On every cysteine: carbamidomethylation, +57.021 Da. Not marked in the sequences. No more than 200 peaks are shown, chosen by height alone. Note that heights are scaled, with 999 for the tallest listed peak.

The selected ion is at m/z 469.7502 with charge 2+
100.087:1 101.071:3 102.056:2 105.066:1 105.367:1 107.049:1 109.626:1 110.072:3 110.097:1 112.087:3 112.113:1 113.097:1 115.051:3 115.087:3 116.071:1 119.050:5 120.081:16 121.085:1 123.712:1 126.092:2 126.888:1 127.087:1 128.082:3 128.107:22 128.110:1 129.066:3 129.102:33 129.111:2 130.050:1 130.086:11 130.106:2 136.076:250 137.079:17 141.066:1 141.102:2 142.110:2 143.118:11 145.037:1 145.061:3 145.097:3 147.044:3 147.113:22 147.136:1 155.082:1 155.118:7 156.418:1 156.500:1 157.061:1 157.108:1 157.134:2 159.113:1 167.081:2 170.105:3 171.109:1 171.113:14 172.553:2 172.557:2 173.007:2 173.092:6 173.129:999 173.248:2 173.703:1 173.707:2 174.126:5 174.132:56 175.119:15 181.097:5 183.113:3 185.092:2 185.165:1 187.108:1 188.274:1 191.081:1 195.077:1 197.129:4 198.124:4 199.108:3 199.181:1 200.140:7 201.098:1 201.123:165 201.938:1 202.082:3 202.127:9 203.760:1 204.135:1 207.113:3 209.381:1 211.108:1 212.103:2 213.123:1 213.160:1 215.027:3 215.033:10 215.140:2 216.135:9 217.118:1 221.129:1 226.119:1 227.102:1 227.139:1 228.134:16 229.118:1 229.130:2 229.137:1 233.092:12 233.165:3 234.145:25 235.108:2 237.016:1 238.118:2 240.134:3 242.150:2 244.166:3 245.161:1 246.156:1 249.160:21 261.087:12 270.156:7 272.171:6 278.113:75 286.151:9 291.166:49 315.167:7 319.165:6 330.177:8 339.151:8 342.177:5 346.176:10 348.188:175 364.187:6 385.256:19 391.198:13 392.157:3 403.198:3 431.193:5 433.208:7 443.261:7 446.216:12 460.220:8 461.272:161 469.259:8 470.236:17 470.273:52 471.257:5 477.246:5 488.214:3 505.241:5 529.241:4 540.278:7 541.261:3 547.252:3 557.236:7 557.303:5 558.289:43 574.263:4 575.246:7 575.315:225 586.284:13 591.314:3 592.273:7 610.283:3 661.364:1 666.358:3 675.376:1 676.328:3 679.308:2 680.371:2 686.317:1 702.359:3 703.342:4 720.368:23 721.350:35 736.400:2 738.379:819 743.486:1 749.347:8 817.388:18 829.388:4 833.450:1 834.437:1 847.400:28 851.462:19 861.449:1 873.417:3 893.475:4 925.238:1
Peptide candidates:
1) SLYNLGGSK [99%]
Modified residues: none
Molecular formula: C41H67N11O14
Mass error: -1.1 ppm
Share of listed intensity explained: 83%
From protein: Keratin, type II cytoskeletal 5 (KRT5, P13647)
Position in protein: 64-72
Observed mass: 937.486 Da
Interpreted peaks: a2 = 173.129 | y7 = 738.379 | imm. Y = 136.076 | y6 = 575.315 | y4 = 348.188 | b2 = 201.123 | y5 = 461.272 | internal YN = 278.113 | y3 = 291.166 | y6-NH3 = 558.289 | y7-NH3 = 721.350 | y1-H2O = 129.102 | y2 = 234.145 | y7-H2O = 720.368 | y1 = 147.113 | y8 = 851.462 | imm. Y iso1 = 137.079 | internal NL = 228.134 | internal LG = 171.113 | internal LYN = 391.198 | internal LG-CO = 143.118 | y1-NH3 = 130.086 | b3-H2O = 346.176 | y2-H2O = 216.135 | b2 iso1 = 202.127 | y4-H2O = 330.177 | b4-H2O = 460.220 | y5-H2O = 443.261 | internal NL-CO = 200.140 | internal LGGS = 315.167 | b3 = 364.187 | y6-H2O = 557.303 | internal NLGG = 342.177 | b2-H2O = 183.113 | b5 = 591.314 | internal GG = 115.051 | internal GGS = 202.082 | internal GS = 145.061 | internal NL iso1 = 229.137 | y2-NH3 = 217.118 | y8-NH3 = 834.437 | y8-H2O = 833.450

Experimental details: Organism(s): Homo sapiens. The sample: strain: HEK293; material: cell lysate pull-down (bound fraction); extract: nanotrap immunoprecipitation. The protein sample was treated with trypsin for digestion. Tandem mass spectra were obtained on Q Exactive HF. These are deconvoluted peaks, so an ion of higher charge, the precursor included, can appear at its 1+ m/z.